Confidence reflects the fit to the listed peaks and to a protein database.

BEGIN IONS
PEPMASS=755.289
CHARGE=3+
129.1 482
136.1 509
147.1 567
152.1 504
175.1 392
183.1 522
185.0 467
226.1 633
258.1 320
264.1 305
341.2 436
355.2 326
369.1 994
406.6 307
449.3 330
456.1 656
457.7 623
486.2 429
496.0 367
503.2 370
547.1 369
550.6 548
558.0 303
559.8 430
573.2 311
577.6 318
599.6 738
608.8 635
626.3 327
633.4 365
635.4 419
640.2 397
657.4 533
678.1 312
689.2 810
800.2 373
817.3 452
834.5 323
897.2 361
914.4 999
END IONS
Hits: no reliable match
Measured neutral mass: 2262.845 Da

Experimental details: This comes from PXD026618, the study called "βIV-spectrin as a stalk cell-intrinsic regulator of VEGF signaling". Sampled organism(s): Mus musculus. The study asks how the cytoskeletal protein betaIV-spectrin regulates sprouting angiogenesis and VEGF receptor 2 signaling. Proteomes and phosphoproteomes of control and betaIV-spectrin knockdown (shRNA) mouse embryonic endothelial cells were compared by label-free LC-MS/MS. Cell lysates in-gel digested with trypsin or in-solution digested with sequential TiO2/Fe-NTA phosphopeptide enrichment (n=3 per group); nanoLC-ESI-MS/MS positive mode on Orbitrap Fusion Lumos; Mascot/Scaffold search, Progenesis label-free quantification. Sample conditions: material: endothelial cells; extract: phosphopeptide enrichment, TiO2. MS used: Orbitrap Fusion Lumos. Fragments were measured at unit resolution, so match them within 0.5 m/z.